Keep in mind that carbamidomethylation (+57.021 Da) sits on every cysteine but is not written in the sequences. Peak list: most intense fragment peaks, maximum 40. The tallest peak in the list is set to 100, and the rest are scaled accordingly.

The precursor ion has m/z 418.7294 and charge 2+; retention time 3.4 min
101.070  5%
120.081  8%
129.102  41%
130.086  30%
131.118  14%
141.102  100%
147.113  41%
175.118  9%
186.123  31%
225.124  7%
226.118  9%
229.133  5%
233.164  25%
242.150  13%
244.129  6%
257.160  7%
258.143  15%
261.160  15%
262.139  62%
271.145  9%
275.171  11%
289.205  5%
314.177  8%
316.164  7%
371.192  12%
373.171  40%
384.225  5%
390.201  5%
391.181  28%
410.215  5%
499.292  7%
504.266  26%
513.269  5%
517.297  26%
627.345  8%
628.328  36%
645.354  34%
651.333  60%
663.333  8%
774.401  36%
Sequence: KGFEVEK
Confidence: moderate
Other contenders: LKGFEDK, very low
Precursor neutral mass: 835.444 Da
Fragment annotation under the best match:
101.070  5% [?]
120.081  8% [immonium F]
129.102  41% [y1-H2O]
130.086  30% [y1-NH3]
131.118  14% [?]
141.102  100% [?]
147.113  41% [y1]
175.118  9% [?]
186.123  31% [b2]
225.124  7% [?]
226.118  9% [?]
229.133  5% [?]
233.164  25% [?]
242.150  13% [?]
244.129  6% [?]
257.160  7% [?]
258.143  15% [y2-H2O]
261.160  15% [?]
262.139  62% [?]
271.145  9% [?]
275.171  11% [?]
289.205  5% [?]
314.177  8% [?]
316.164  7% [b3-NH3]
371.192  12% [?]
373.171  40% [?]
384.225  5% [?]
390.201  5% [?]
391.181  28% [?]
410.215  5% [p-NH3++]
499.292  7% [?]
504.266  26% [y4]
513.269  5% [?]
517.297  26% [?]
627.345  8% [?]
628.328  36% [?]
645.354  34% [?]
651.333  60% [y5]
663.333  8% [?]
774.401  36% [?]

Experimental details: Cell lysate digested and fractionated offline (about 48 fractions); fractions analysed by LC-MS/MS on an Orbitrap Fusion Lumos, processed with MaxQuant. The proteins underwent trypsin digestion. Instrument used: Orbitrap Fusion Lumos.